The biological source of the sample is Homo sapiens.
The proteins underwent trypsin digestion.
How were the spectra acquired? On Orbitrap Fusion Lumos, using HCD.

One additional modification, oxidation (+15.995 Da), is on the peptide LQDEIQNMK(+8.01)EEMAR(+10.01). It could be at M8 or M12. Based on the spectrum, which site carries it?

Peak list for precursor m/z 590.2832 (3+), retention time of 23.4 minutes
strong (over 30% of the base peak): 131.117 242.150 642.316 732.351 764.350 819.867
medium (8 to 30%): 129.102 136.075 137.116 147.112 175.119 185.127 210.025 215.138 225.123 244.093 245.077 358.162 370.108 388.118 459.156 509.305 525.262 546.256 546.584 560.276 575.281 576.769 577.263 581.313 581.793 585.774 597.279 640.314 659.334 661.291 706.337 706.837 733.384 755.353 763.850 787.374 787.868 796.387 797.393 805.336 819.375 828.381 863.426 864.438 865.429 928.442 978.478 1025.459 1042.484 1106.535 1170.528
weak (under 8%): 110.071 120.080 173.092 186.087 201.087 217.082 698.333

The residue carrying it is M12: LQDEIQNMK(+8.01)EEM(+15.99)AR(+10.01). y5 at 661.291 and y6 at 797.393 can be explained by M12 but not by M8.

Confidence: near certain, 99%
Interpreted peaks:
| m/z | ion |
|---|---|
| 185.127 | y1 |
| 661.291 | y5 |
| 797.393 | y6 |
| 928.442 | y7 |
| 1042.484 | y8 |
| 1170.528 | y9 |
| 585.774 | y9²⁺ |
| 642.316 | y10²⁺ |
| 706.837 | y11²⁺ |
| 764.350 | y12²⁺ |
| 828.381 | y13²⁺ |
| 242.150 | b2 |
| 864.438 | y7-CH4SO |
| 978.478 | y8-CH4SO |
| 1025.459 | y8-NH3 |
| 1106.535 | y9-CH4SO |
| 576.769 | y9-H2O²⁺ |
| 577.263 | y9-NH3²⁺ |
| 698.333 | y11-NH3²⁺ |
| 732.351 | y12-CH4SO²⁺ |
| 755.353 | y12-H2O²⁺ |
| 819.375 | y13-H2O²⁺ |
| 819.867 | y13-NH3²⁺ |
| 225.123 | b2-NH3 |
| 217.082 | int. DE-CO |
| 244.093 | int. QD |
| 245.077 | int. DE |
| 358.162 | int. DEI |